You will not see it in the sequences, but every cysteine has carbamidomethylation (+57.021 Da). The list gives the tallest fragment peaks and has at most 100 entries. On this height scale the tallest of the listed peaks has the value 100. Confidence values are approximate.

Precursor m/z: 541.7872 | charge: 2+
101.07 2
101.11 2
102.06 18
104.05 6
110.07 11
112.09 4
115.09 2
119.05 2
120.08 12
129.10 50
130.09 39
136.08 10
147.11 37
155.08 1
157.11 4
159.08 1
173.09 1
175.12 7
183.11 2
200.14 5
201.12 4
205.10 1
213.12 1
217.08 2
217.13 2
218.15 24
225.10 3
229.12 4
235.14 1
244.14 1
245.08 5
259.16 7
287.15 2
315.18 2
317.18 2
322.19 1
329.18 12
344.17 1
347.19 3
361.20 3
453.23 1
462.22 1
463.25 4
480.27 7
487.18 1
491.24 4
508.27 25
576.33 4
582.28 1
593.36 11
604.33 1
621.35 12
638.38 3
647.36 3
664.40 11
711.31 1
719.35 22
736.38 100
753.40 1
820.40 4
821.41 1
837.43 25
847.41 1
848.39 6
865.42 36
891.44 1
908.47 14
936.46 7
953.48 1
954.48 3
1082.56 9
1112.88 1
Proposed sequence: RFGFIDEAK
Probability correct: 0.99
Lower-ranked matches: none
Mods: none | Elemental formula: C50H75N13O14 | Error: +3.9 ppm | Bonds covered: 6 of 8 | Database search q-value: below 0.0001 | Source protein: Alcohol dehydrogenase iron-type/glycerol dehydrogenase GldA domain-containing protein (HMPREF9195_01532, A0AA87TG55) | Location: 41-49 | Order not fixed by the main ion series: R1-G3
Identified fragments: 101.11 -> imm K; 102.06 -> imm E; 112.09 -> imm R-NH3; 120.08 -> imm F; 129.10 -> y1-H2O; 130.09 -> y1-NH3; 147.11 -> y1; 200.14 -> y2-H2O; 201.12 -> y2-NH3; 205.10 -> int FG; 217.08 -> int DE-CO; 218.15 -> y2; 229.12 -> int ID; 245.08 -> int DE; 287.15 -> b2-NH3; 329.18 -> y3-H2O; 344.17 -> b3-NH3; 347.19 -> y3; 361.20 -> b3; 462.22 -> y4; 480.27 -> a4; 491.24 -> b4-NH3; 508.27 -> b4; 593.36 -> a5; 604.33 -> b5-NH3; 621.35 -> b5; 719.35 -> b6-NH3; 736.38 -> b6; 837.43 -> a7; 847.41 -> b7-H2O; 848.39 -> b7-NH3; 865.42 -> b7; 908.47 -> a8; 936.46 -> b8; 1082.56 -> precursor

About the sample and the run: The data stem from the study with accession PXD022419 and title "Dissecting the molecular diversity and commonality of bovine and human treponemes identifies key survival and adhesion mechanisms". The enzyme used for digestion was trypsin. The instrument used was Q Exactive.